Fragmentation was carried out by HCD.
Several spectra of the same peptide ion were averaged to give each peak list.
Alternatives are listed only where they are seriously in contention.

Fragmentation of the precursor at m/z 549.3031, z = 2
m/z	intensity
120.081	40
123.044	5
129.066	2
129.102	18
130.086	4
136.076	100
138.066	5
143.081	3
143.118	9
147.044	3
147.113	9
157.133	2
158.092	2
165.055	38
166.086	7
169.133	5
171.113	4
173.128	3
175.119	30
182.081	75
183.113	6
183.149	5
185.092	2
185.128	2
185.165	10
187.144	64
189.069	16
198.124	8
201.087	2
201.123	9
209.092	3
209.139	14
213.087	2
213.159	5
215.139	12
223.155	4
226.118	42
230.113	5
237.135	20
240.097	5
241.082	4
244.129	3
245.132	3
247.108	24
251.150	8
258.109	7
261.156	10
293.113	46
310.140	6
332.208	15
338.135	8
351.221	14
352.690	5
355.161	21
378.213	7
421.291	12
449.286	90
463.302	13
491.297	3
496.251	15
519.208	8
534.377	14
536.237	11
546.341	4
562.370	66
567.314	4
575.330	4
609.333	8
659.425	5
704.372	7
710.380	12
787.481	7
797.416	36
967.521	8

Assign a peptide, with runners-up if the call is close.
VLHVIPQEY
Chance of being right: 0.99

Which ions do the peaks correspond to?
| m/z | ion |
|---|---|
| 182.081 | y(1) |
| 536.237 | y(4) |
| 213.159 | b(2) |
| 449.286 | b(4) |
| 562.370 | b(5) |
| 659.425 | b(6) |
| 787.481 | b(7) |
| 293.113 | y(2)-H2O |
| 519.208 | y(4)-NH3 |
| 332.208 | b(3)-H2O |
| 185.165 | a(2) |
| 421.291 | a(4) |
| 534.377 | a(5) |
| 355.161 | int(PQE) |
| 463.302 | int(LHVI) |
| 136.076 | imm(Y) |

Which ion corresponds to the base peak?
Peak m/z 136.076 -> imm(Y): the immonium ion of tyrosine.

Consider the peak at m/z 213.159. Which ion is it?
The annotation at m/z 213.159 is b(2), which stands for the first 2 residues (VL), charge 1+.